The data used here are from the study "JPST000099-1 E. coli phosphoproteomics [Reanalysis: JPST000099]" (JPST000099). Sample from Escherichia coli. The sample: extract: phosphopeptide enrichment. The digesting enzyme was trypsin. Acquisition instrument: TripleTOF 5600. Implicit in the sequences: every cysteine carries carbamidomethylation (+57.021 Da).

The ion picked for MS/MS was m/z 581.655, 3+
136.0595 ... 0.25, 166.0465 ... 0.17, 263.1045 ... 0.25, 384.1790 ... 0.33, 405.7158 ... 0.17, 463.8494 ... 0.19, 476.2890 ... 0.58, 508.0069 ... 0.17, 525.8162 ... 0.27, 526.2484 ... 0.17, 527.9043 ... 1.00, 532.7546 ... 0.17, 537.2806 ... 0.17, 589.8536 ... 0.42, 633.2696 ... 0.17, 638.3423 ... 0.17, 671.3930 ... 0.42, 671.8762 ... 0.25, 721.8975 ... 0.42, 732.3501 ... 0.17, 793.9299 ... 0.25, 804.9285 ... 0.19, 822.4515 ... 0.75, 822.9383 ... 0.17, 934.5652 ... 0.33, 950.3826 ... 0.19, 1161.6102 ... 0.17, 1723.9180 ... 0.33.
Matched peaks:
476.2890 → y8++
525.8162 → y9++
589.8536 → y10++
671.3930 → y11++
721.8975 → y12++
793.9299 → y14++
822.4515 → y15++
934.5652 → y8-NH3+
Interpretation: VGGSTYQVPVEVRPVR, strong, 90%
Mods: none | Molecular formula: C77H127N23O23 | Backbone bonds with an ion: 7 of 15 | From protein: Small ribosomal subunit protein uS7 (rpsG, P66607) | Protein positions: 80-95